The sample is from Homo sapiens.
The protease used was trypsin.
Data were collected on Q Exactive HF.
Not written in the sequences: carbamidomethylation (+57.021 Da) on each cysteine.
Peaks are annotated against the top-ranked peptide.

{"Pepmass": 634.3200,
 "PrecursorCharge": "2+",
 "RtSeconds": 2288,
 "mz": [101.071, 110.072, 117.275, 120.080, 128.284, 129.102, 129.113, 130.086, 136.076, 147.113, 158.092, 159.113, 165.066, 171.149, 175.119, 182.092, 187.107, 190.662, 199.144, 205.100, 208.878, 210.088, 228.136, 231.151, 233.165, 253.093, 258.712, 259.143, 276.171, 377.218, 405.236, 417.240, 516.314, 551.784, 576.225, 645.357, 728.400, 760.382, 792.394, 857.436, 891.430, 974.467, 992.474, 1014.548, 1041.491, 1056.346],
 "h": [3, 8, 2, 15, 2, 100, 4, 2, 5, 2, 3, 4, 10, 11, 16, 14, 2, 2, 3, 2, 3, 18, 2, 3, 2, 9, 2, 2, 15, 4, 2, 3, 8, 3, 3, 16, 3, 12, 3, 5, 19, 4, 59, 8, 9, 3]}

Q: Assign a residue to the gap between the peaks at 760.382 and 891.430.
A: The step is 131.048; methionine (M) has residue mass 131.040 and matches it.

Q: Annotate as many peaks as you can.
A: 175.119 y1; 516.314 y4; 645.357 y5; 760.382 y6; 891.430 y7; 992.474 y8; 276.171 b2; 377.218 b3; 158.092 y1-NH3; 974.467 y8-H2O; 551.784 y9-H2O²⁺; 259.143 b2-NH3; 120.080 imm(F); 129.113 imm(R)

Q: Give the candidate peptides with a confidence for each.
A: FKTMDEVIER [0.99]

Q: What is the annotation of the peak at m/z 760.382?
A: The peak at m/z 760.382 belongs to y6, i.e. the last 6 residues (DEVIER), charge 1+.

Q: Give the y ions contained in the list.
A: y1, y4, y5, y6, y7 and y8.